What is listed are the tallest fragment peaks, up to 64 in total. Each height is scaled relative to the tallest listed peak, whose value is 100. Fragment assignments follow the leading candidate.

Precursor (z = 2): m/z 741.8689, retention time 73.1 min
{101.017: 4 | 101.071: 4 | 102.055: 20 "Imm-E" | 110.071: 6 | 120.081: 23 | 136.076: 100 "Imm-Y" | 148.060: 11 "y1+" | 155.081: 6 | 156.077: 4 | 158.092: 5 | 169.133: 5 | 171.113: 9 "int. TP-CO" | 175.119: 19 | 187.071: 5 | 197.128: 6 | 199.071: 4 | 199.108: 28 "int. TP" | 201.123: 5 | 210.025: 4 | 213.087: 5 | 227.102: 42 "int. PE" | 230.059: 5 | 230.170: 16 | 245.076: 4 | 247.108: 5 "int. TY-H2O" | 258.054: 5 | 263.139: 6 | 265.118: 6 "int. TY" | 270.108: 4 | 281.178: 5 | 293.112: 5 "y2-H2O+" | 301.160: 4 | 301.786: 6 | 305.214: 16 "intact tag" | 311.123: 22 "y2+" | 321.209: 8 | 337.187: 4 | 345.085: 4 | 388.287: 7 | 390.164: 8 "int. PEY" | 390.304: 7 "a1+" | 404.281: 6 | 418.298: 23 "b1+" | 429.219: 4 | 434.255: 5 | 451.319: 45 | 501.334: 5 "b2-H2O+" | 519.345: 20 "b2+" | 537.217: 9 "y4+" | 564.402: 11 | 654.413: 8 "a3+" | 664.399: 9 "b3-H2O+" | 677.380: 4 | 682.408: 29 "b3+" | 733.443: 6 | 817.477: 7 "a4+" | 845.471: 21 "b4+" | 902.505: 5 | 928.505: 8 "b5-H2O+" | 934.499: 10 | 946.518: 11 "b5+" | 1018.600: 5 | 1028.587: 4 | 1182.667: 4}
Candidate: (tmtpro)-LTYYTPEYE (secure)
Elemental formula: C64[13C]7H100N10[15N]2O22
Theoretical neutral mass: 1481.7251 Da
Precursor error: -1.2 ppm
Backbone bonds with an ion: 7 of 8
Residues the ladder does not order: P6-E7

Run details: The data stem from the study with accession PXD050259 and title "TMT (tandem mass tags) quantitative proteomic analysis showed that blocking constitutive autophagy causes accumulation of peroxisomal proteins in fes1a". The specimen is from Arabidopsis thaliana. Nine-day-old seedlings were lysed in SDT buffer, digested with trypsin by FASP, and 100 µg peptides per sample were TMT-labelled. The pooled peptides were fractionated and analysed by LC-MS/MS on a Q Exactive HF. The sample: material: seedlings; medium: MS solid medium. The proteins underwent trypsin digestion. MS2 spectra: HCD, acquired on Q Exactive HF.